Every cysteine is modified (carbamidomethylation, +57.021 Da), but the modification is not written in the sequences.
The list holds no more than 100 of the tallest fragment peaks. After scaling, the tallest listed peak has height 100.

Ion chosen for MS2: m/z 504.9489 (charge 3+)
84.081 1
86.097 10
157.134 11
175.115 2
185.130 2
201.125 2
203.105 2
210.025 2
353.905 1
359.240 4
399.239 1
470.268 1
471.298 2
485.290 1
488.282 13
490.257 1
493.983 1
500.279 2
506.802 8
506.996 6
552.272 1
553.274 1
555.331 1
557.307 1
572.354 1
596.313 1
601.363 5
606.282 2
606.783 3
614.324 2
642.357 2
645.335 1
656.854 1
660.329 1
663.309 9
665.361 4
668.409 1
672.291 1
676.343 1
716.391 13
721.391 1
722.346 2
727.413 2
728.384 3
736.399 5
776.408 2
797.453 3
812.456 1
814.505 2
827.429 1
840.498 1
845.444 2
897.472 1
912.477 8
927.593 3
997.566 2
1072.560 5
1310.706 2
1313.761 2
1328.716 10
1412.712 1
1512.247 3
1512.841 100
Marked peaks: 359.24 is y3+, 488.28 is y4+, 601.36 is y5+, 716.39 is y6+, 845.44 is y7+, 1072.56 is y10+, 1328.72 is y12+, 185.13 is b2+, 555.33 is b6+, 668.41 is b7+, 797.45 is b8+, 912.48 is b9+, 470.27 is y4-H2O+, 827.43 is y7-H2O+, 1310.71 is y12-H2O+, 157.13 is a2+, 1512.84 is precursor+, 84.08 is immonium K-NH3, 86.10 is immonium L/I
Candidates, best first:
1) AIQKGGIEDLEAIR (99%)
Chemical formula: C65H113N19O22; Calculated monoisotopic mass: 1511.8308 Da; Bond coverage: 8 of 13; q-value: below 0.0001

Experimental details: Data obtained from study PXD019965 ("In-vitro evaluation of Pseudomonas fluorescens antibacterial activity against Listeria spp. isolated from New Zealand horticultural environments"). The sample material stems from Pseudomonas fluorescens. Conditions of this sample: material: cells; medium: BHI broth; time: 24 h growth; extract: whole-cell lysate, tryptic digest. The protease here was trypsin. Which instrument? TripleTOF 6600.